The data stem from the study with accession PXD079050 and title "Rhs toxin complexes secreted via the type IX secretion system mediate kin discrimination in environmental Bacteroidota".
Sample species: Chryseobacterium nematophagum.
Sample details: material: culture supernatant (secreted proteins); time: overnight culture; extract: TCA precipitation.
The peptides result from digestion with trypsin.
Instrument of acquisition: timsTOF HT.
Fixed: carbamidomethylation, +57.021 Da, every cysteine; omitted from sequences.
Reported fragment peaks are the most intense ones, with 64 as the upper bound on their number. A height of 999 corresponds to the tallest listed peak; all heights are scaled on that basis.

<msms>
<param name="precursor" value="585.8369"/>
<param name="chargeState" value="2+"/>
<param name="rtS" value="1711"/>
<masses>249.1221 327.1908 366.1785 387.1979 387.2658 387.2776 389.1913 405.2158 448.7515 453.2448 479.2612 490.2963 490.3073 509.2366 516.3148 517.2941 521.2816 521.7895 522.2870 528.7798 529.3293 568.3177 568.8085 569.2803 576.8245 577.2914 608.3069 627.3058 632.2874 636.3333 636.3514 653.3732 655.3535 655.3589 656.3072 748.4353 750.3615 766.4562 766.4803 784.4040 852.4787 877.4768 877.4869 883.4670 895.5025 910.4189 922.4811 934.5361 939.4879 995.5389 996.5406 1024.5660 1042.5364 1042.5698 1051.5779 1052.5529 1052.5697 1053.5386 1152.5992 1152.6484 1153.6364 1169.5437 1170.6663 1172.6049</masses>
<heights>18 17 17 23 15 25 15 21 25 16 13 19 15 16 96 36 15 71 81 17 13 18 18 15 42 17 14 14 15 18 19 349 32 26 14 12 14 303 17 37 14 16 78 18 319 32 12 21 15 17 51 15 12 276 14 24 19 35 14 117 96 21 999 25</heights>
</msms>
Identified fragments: 516.31 is y4; 653.37 is y5 +H; 327.19 is y5²⁺; 766.46 is y6 +L; 895.50 is y7 +Q(deam); 1042.57 is y8 +F; 521.79 is y8²⁺; 405.22 is b3 +KFQ(deam); 655.36 is b5 +LH; 784.40 is b6 +E; 883.47 is b7 +V; 996.54 is b8 +I; 636.35 is y5-NH3; 877.49 is y7-H2O; 1024.57 is y8-H2O; 387.20 is b3-H2O; 576.82 is parent-H2O²⁺; 1170.67 is parent; 366.18 is HEV internal; 479.26 is LHEV internal; 509.24 is Q(deam)LHE internal; 522.29 is y8²⁺ M+1
Suggested sequence: KFQ(deam)LHEVIR
Conf.: 99%
Not ruled out: none
PTMs: deamidation on Q3
Monoisotopic mass: 1169.6557 Da
Cleavages seen: 8 of 8
Protein match: starch synthase (D1631_15570, A0A3M7LAJ4)
Protein positions: 54-62
Residues the ladder does not order: none